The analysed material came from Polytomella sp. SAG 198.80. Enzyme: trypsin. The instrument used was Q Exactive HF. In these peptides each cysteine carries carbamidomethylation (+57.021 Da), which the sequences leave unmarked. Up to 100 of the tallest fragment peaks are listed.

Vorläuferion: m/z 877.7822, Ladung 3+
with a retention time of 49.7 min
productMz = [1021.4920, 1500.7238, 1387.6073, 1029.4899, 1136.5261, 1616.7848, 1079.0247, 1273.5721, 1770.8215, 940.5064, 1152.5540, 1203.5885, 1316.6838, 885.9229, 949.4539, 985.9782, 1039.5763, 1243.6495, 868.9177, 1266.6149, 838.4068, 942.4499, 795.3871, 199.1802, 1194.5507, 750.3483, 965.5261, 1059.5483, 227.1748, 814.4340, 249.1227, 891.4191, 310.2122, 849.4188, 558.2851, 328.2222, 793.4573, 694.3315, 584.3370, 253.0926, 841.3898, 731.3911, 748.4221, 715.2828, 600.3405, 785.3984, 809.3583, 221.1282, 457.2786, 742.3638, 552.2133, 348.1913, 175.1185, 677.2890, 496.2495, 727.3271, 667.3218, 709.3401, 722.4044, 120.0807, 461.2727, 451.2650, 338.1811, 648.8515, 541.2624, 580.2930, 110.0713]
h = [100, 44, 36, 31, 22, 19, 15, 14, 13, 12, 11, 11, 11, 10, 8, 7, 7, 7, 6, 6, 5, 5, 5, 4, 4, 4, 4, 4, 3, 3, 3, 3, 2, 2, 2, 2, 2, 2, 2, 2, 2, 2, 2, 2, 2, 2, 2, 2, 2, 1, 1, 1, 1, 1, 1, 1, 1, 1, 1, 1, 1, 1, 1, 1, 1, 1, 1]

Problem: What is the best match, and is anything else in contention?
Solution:
1. IITFVSSIGNVINHDPETNEYLR | 0.99

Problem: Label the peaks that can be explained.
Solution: {"110.0713": "imm. H", "120.0807": "imm. F", "175.1185": "y1", "199.1802": "a2", "221.1282": "internal TF-CO", "227.1748": "b2", "249.1227": "internal TF", "253.0926": "internal HD", "310.2122": "b3-H2O", "328.2222": "b3", "348.1913": "internal TFV", "451.2650": "y3", "457.2786": "b4-H2O", "461.2727": "internal ITFV", "748.4221": "b7", "795.3871": "y6", "885.9229": "y15^2+", "942.4499": "y16^2+", "985.9782": "y17^2+", "1021.4920": "y8", "1029.4899": "y18^2+", "1079.0247": "y19^2+", "1136.5261": "y9", "1152.5540": "y20^2+", "1273.5721": "y10", "1387.6073": "y11", "1500.7238": "y12", "1770.8215": "y15"}

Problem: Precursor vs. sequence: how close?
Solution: Calculated m/z: 877.7853; error: -3.5 ppm.

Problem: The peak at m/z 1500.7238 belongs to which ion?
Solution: The peak at m/z 1500.7238 is the ion y12, which here means the last 12 residues (INHDPETNEYLR), charge 1+.